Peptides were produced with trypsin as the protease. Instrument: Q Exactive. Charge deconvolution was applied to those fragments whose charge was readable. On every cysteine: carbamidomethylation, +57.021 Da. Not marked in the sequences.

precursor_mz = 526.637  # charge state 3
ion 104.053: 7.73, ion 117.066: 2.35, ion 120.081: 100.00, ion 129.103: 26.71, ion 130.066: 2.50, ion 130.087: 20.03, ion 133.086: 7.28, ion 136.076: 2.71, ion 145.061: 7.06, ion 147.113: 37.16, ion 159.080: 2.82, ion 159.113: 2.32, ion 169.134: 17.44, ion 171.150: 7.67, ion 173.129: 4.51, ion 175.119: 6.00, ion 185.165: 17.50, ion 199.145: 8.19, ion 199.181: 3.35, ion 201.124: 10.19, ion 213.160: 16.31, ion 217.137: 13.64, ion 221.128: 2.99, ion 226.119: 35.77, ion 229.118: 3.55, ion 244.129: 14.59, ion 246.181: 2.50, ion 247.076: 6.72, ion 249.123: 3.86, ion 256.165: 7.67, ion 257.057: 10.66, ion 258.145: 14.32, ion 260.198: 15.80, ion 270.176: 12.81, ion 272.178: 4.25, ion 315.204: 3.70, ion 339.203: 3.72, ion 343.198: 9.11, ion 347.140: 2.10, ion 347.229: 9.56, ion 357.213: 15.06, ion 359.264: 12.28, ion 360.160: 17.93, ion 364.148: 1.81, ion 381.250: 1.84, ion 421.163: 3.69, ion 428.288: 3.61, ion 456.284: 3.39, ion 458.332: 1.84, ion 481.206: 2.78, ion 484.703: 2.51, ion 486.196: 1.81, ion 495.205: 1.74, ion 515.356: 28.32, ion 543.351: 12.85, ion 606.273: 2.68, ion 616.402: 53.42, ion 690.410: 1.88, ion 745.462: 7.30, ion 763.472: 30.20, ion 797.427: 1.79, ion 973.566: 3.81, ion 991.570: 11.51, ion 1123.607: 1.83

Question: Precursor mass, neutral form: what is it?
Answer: Using (m/z − 1.00728) × 3, the mass is 1576.889 Da.

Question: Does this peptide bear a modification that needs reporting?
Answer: None.

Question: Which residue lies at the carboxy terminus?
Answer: K, that is, lysine.

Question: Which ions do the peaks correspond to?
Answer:
147.11: y1+
260.20: y2+
359.26: y3+
458.33: y4+
515.36: y5+
616.40: y6+
763.47: y7+
991.57: y9+
145.06: b2+
244.13: b3+
343.20: b4+
456.28: b5+
129.10: y1-H2O+
130.09: y1-NH3+
745.46: y7-H2O+
973.57: y9-H2O+
226.12: b3-H2O+
797.43: b8-H2O+
117.07: a2+
315.20: a4+
428.29: a5+
171.15: int. VV-CO
185.17: int. VL-CO
199.15: int. VV
201.12: int. DL-CO
213.16: int. VL
221.13: int. FT-CO
229.12: int. DL
247.08: int. MD
249.12: int. FT
256.17: int. GVV
258.15: int. TGV
357.21: int. TGVV
360.16: int. LMD
104.05: imm M
120.08: imm F

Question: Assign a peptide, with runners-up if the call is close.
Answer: GSVVLMDLFTGVVIK 99%

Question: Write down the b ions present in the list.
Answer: b2, b3, b4 and b5.